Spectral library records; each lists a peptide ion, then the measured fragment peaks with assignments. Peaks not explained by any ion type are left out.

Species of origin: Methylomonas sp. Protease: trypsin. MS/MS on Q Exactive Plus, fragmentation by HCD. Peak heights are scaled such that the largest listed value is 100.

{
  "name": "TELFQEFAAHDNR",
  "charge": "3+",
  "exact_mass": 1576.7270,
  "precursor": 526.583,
  "peak_mz": [101.071,102.055,110.072,120.081,158.093,175.119,203.103,213.086,230.114,231.097,233.165,240.097,258.108,261.158,271.126,272.135,276.134,289.162,404.190,405.176,535.245,535.739,541.247,612.284,683.323,830.390,959.434,1070.465,1087.495],
  "I": [24,16,33,100,6,24,74,8,10,60,18,6,11,10,8,8,17,56,12,10,9,14,21,25,28,28,25,7,9],
  "ion": ["imm(Q)","imm(E)","imm(H)","imm(F)","y1-NH3","y1","a2","b2-H2O","int QE-CO","b2","int LF-CO","int QE-H2O","int QE","int LF","y4++","y2-NH3","int FQ","y2","y3","int FQE","y9-H2O++","y9-NH3++","y4","y5","y6","y7","y8","y9-NH3","y9"]
}
Est. probability: 99%

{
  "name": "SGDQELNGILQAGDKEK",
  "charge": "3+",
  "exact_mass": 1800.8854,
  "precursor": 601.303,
  "peak_mz": [101.071,102.056,117.066,127.050,129.102,130.086,145.061,147.113,244.093,258.142,260.087,285.156,301.151,404.250,576.300,647.335,757.382,758.370,775.397,888.480,1058.584],
  "I": [55,17,45,16,100,29,73,34,38,21,44,47,20,36,46,100,21,53,42,92,22],
  "ion": ["imm(Q)","imm(E)","a2","b2-H2O","y1-H2O","y1-NH3","b2","y1","int AGD","y2-H2O","b3","int LNG","int GDK","y3","y5","y6","y7-H2O","y7-NH3","y7","y8","y10"]
}
Est. probability: 99%